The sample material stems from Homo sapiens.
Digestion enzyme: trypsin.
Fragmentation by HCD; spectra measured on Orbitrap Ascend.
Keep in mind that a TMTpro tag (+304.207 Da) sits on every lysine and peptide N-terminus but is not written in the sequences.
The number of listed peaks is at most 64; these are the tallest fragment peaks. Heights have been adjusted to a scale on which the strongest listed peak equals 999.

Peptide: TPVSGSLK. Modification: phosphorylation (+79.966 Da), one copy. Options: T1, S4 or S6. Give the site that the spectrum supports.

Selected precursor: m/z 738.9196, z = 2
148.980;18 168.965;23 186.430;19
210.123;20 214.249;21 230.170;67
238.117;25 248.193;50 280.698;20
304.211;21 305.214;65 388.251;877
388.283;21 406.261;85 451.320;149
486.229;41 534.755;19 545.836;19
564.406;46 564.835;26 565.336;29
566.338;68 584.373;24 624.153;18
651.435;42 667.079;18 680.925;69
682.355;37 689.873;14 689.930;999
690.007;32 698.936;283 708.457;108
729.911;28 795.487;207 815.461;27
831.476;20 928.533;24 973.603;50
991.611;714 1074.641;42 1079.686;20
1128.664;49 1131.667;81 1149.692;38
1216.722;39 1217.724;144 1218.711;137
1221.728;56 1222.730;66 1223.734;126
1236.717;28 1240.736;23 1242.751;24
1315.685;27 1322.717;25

It sits on T1: T[+79.9663]PVSGSLK. With the modification on T1 there is a fit to b1 at 486.229, y5 at 795.487 and y7 at 991.611; with it on S4 there is not. T1 fits y4 at 708.457, y5 at 795.487 and y7 at 991.611; the alternative, S6, fails to.

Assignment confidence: 0.99
Peak labels:
305.214  cleaved tag
451.320  y1
486.229  b1
564.406  y2
584.373  b3-H3PO4
651.435  y3
682.355  b3
689.930  precursor-H3PO4++
708.457  y4
729.911  precursor-H2O++
795.487  y5
815.461  b6-H3PO4
973.603  y7-H2O
991.611  y7